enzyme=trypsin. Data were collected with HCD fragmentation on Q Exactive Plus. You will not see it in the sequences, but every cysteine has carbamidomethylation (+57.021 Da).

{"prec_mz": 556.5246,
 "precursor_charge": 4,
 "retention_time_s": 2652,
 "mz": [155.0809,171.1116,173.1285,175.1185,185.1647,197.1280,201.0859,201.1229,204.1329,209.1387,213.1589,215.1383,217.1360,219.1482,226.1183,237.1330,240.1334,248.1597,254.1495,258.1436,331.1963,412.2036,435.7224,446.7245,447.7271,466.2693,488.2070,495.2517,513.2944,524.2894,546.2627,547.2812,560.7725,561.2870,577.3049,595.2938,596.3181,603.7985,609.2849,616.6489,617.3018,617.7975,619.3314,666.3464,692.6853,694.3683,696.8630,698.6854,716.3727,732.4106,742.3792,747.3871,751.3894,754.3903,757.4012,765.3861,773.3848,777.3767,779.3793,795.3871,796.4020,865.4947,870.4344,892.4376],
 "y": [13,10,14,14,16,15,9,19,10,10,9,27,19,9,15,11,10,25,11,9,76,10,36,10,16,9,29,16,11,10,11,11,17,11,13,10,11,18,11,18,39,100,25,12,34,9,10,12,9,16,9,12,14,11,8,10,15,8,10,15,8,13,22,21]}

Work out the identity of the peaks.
{"y2": 248.1597, "y4": 466.2693, "y6": 666.3464, "y7": 795.3871, "y8": 892.4376, "y8 2+": 446.7245, "y9 2+": 495.2517, "b4": 488.2070, "b6": 757.4012, "b7 2+": 447.7271, "b9 2+": 560.7725, "b10 2+": 617.7975, "b10 3+": 412.2036, "b13 2+": 779.3793, "y7-H2O": 777.3767, "b10-NH3 2+": 609.2849}

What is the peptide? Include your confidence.
- SRQ[+0.9840]N[+0.9840]LRHPENPPEEAFATK (confidence 0.95)